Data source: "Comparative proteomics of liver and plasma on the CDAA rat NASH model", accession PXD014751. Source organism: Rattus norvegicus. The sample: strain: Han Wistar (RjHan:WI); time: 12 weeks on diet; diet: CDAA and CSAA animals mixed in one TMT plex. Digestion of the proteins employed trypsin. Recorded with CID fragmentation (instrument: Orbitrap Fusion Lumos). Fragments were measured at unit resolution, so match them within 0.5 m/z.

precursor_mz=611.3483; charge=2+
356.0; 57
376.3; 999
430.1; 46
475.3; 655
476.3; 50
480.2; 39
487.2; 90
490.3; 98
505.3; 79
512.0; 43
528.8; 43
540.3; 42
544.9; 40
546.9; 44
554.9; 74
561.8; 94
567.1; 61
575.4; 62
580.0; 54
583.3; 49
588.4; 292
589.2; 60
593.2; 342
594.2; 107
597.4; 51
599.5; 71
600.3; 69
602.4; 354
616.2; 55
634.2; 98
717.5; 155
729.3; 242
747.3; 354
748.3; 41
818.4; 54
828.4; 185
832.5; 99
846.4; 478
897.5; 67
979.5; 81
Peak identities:
376.3,y1
475.3,y2
476.3,y2 13C
487.2,b4-H2O
490.3,y6^2+
505.3,b4
546.9,y7^2+
588.4,y3
589.2,y3 13C
602.4,precursor-H2O^2+
616.2,b5-H2O
634.2,b5
717.5,y4
729.3,b6-H2O
747.3,b6
748.3,b6 13C
818.4,a7
828.4,b7-H2O
832.5,y5
846.4,b7
979.5,y6
Possible peptides:
#1 ELFDELVK[TMT6plex]	0.99
Mods: a TMT 6/10/11-plex tag on K8; Chemical formula: C54[13C]4H93N10[15N]O17; Calculated mass: 1220.6855 Da; Precursor mass error: -2.9 ppm; Intensity explained: 76%; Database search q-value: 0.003; Protein: Adenosine kinase (Adk, Q64640); Protein's organism: Rattus norvegicus; Measured neutral mass: 1220.682 Da; Order not fixed by the main ion series: none